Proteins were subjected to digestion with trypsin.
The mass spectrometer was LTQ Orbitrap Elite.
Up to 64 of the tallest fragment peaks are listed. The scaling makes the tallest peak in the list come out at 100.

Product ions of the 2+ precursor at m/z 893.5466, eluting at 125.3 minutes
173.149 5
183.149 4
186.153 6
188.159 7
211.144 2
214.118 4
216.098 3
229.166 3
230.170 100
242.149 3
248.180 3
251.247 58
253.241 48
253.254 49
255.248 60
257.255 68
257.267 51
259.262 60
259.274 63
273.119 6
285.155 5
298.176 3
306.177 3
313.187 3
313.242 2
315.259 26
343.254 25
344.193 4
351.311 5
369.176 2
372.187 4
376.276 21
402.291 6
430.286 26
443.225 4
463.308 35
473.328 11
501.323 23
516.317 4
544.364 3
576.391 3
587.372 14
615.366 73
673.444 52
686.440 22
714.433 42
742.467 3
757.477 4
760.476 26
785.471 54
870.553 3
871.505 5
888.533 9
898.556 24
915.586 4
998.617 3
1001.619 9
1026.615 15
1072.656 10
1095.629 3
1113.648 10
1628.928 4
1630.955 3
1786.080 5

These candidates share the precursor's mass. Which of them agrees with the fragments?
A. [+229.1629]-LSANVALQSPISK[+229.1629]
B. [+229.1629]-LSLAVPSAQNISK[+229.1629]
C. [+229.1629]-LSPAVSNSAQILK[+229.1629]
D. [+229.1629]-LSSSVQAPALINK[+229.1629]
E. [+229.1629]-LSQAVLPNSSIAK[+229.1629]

Chosen: A ([+229.1629]-LSANVALQSPISK[+229.1629]).

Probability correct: 0.99
Peak identities:
mz,ion
183.149,int PI-CO
211.144,int PI
214.118,int NV
216.098,int QS
230.170,cleaved tag
242.149,int LQ
273.119,int SAN
285.155,int ANV
298.176,int SPI
313.187,int ALQ
315.259,a1
343.254,b1
372.187,int SANV
376.276,y1
402.291,a2
430.286,b2
463.308,y2
473.328,a3
501.323,b3
576.391,y3
587.372,a4
615.366,b4
673.444,y4
686.440,a5
714.433,b5
742.467,y5-H2O
757.477,a6
760.476,y5
785.471,b6
871.505,y6-NH3
888.533,y6
898.556,b7
998.617,a8
1001.619,y7
1026.615,b8
1072.656,y8
1095.629,b9-H2O
1113.648,b9
1786.080,precursor